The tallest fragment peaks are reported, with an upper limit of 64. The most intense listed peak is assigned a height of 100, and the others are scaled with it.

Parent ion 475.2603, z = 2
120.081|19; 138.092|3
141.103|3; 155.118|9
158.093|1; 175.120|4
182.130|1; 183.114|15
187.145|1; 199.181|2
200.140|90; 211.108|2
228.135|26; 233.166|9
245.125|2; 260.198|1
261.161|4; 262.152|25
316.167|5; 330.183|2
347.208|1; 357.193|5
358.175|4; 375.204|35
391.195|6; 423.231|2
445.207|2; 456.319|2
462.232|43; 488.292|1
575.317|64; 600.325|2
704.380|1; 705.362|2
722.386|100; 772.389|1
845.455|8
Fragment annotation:
m/z 120.08: F immonium
m/z 158.09: y1-NH3
m/z 175.12: y1
m/z 200.14: a2
m/z 211.11: b2-NH3
m/z 228.14: b2
m/z 233.17: internal LF-CO
m/z 245.13: y2-NH3
m/z 261.16: internal LF
m/z 262.15: y2
m/z 347.21: a3
m/z 357.19: b3-H2O
m/z 358.18: b3-NH3
m/z 375.20: b3
m/z 391.20: y3
m/z 445.21: y4-NH3
m/z 462.23: y4
m/z 488.29: b4
m/z 575.32: y5
m/z 704.38: y6-H2O
m/z 705.36: y6-NH3
m/z 722.39: y6
Best match: NLFIAESR
Match probability: 0.99
Modified residues: none
Molecular formula: C42H68N12O13
Explained intensity: 88%
Precursor neutral mass: 948.506 Da

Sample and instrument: Origin (species): Homo sapiens. Cleavage enzyme: trypsin. Fragmentation by HCD.